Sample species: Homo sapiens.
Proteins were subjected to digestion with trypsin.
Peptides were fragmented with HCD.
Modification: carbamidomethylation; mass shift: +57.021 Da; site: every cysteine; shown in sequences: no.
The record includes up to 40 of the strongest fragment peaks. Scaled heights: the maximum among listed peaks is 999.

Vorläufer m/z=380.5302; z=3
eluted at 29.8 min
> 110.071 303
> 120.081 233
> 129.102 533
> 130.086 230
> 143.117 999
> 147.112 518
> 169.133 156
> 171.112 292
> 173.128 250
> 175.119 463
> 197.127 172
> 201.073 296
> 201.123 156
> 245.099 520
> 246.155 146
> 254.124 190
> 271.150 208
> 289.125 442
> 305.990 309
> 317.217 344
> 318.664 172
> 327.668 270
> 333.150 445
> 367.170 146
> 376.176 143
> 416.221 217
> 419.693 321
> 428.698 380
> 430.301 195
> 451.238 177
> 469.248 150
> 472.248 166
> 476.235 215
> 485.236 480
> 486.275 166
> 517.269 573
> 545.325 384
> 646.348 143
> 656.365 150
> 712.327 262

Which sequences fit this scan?
GLLSN(deam)HTGSPR
Match probability: 99%

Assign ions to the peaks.
immonium H	110.071
a2	143.117
b2	171.112
int LS-CO	173.128
y1	175.119
int LS	201.123
y6-H2O(2+)	318.664
y6(2+)	327.668
y7-H2O(2+)	376.176
y4	416.221
y8-H2O(2+)	419.693
y8(2+)	428.698
y9-H2O(2+)	476.235
y9(2+)	485.236
y5	517.269

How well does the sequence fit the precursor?
theoretical_mz=380.5316; error=-3.8 ppm.

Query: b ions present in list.
b2.